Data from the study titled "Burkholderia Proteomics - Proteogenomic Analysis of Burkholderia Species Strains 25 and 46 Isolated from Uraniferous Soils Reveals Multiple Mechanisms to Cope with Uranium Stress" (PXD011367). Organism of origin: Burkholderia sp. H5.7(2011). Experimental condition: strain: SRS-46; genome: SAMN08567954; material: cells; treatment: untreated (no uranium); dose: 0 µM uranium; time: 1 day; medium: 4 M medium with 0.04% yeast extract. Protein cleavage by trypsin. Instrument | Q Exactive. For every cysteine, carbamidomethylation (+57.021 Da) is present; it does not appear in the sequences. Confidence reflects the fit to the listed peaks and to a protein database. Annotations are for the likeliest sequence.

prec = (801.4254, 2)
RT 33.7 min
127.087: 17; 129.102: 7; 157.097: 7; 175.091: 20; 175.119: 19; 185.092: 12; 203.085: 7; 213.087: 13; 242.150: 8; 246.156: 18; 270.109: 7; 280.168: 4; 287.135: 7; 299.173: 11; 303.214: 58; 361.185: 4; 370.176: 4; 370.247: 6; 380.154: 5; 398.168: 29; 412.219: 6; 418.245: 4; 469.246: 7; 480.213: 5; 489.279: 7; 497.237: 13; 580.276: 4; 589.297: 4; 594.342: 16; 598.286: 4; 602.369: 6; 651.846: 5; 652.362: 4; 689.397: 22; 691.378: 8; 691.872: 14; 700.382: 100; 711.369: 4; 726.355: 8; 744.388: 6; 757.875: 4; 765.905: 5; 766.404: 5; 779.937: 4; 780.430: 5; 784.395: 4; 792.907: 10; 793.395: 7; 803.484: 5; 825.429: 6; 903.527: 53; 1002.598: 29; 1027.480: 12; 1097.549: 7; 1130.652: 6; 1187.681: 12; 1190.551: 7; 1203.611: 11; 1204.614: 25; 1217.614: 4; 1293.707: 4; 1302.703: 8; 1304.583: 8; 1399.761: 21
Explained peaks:
a2	175.091
y1	175.119
PD-CO internal	185.092
b2	203.085
PD internal	213.087
PDG internal	270.109
y2	303.214
PDGQ internal	398.168
y3	418.245
y4	489.279
PDGQV internal	497.237
y11 2+	594.342
PDGQVT internal	598.286
y5	602.369
y12 2+	651.846
y6	689.397
y13-H2O 2+	691.378
y13-NH3 2+	691.872
y13 2+	700.382
y14 2+	765.905
y14 2+ 13C	766.404
prec-NH3 2+	792.907
y8	903.527
y9	1002.598
y10	1130.652
y11	1187.681
y12	1302.703
y13	1399.761
Suggested sequence: AMPDGQVTLSLADKR
Probability correct: 0.99
Modified residues: none; Theoretical neutral mass: 1600.8243 Da; Mass error: +7.5 ppm; Matched intensity: 67%; Bond coverage: 13 of 14; Observed mass: 1600.836 Da; Order not fixed by the main ion series: T8-L9